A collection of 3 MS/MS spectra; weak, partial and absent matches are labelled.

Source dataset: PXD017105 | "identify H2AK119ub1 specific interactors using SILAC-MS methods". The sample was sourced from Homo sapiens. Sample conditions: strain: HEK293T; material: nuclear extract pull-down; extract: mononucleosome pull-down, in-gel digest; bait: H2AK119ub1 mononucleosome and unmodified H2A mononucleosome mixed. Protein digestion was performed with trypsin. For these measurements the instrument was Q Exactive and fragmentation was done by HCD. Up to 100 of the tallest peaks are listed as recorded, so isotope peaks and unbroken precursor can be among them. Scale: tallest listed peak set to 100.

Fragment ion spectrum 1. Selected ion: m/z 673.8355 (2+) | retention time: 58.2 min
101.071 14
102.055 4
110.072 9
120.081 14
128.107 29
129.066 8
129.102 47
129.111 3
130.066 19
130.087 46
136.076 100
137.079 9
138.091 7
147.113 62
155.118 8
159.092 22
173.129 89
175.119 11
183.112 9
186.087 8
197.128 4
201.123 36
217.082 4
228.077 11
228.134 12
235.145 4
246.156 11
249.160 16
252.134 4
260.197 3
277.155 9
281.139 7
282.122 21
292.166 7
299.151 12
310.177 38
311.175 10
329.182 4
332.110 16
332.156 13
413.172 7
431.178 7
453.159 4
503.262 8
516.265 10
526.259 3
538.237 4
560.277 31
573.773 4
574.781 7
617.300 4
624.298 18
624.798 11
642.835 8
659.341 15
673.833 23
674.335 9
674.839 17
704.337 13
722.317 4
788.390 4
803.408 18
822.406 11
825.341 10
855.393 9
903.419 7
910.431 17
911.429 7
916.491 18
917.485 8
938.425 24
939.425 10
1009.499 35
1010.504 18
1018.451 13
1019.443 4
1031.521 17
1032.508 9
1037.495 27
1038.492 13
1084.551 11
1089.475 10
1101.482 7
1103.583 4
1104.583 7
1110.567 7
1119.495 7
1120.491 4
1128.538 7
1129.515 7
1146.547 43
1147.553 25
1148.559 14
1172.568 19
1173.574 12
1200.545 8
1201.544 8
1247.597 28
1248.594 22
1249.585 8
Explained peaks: none
Sequence: no peptide assigned

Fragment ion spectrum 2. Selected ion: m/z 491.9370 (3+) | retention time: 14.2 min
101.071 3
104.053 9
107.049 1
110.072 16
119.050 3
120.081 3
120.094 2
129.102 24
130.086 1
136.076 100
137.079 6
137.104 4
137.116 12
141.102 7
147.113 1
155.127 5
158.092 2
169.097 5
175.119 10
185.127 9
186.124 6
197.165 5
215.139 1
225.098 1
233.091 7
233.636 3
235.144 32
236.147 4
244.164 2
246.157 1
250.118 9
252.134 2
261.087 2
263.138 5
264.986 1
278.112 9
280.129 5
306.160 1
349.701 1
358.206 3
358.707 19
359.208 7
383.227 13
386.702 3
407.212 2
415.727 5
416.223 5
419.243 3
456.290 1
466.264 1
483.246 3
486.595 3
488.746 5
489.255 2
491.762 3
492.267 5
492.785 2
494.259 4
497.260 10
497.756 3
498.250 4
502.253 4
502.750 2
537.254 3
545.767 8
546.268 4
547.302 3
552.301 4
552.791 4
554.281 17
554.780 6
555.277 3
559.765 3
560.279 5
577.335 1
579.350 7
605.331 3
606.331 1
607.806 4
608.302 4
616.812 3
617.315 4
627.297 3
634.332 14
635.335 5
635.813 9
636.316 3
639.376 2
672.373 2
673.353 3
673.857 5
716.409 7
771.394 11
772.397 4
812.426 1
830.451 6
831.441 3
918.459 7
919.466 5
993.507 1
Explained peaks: 175.119 y1, 306.160 y2, 419.243 y3, 547.302 y4, 634.332 y5, 771.394 y6, 918.459 y7, 616.812 y9++, 673.353 y10++, 158.092 y1-NH3, 607.806 y9-H2O++, 608.302 y9-NH3++, 101.071 imm(Q), 104.053 imm(M), 110.072 imm(H), 120.081 imm(F), 617.315 y9++ iso1, 635.335 y5 iso1, 673.857 y10++ iso1, 772.397 y6 iso1, 919.466 y7 iso1
Sequence: KIEK[+57.0215]FHSQLMR (0.60); alternatively KIE[+57.0215]KFHSQLMR (0.15)
The peaks do not settle the modification site.

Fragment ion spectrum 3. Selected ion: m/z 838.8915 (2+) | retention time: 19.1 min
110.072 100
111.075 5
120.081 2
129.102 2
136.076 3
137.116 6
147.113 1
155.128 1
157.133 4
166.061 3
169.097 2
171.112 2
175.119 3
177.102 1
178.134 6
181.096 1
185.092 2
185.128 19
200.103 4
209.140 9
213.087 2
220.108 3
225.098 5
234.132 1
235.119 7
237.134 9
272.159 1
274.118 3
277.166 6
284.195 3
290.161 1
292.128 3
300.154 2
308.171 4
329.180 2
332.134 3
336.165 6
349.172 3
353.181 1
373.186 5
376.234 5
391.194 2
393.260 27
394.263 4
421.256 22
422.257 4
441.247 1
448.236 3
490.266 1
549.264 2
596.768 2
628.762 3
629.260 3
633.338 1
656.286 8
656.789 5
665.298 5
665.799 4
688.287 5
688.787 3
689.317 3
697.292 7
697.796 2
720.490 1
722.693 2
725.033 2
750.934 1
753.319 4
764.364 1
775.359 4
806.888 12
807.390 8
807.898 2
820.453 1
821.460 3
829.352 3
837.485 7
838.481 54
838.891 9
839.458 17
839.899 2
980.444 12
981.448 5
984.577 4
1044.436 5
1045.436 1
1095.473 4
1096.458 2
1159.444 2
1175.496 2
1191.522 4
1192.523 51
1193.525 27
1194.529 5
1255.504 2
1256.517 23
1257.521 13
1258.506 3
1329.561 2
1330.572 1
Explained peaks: 272.159 y2, 329.180 y3, 549.264 y5, 753.319 y7, 1044.436 y9, 1256.517 y11, 628.762 y11++, 697.292 y12++, 185.128 b2, 284.195 b3, 421.256 b4, 633.338 b6, 689.317 y7-CH4SO, 980.444 y9-CH4SO, 1095.473 y10-CH4SO, 1192.523 y11-CH4SO, 596.768 y11-CH4SO++, 665.298 y12-CH4SO++, 688.287 y12-H2O++, 157.133 a2, 393.260 a4, 806.888 p-CH4SO++, 838.891 p++, 171.112 internal-AV, 185.092 internal-PD-CO, 209.140 internal-VH-CO, 213.087 internal-PD, 235.119 internal-HP, 237.134 internal-VH, 292.128 internal-YQ, 308.171 internal-AVH, 110.072 imm(H), 136.076 imm(Y), 111.075 imm(H) iso1, 394.263 a4 iso1, 422.257 b4 iso1, 629.260 y11++ iso1, 665.799 y12-CH4SO++ iso1, 688.787 y12-H2O++ iso1, 697.796 y12++ iso1, 807.390 p-CH4SO++ iso1, 807.898 p-CH4SO++ iso2, 981.448 y9-CH4SO iso1, 1045.436 y9 iso1, 1193.525 y11-CH4SO iso1, 1194.529 y11-CH4SO iso2, 1257.521 y11 iso1
Sequence: IAVHPDYQGM[+15.9949]GYGSR[+10.0083] (0.99)
Elemental formula: C66[13C]6H107N17[15N]4O23S
Calculated monoisotopic mass: 1675.7652 Da
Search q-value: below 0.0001
Source protein: RNA cytidine acetyltransferase (NAT10, Q9H0A0)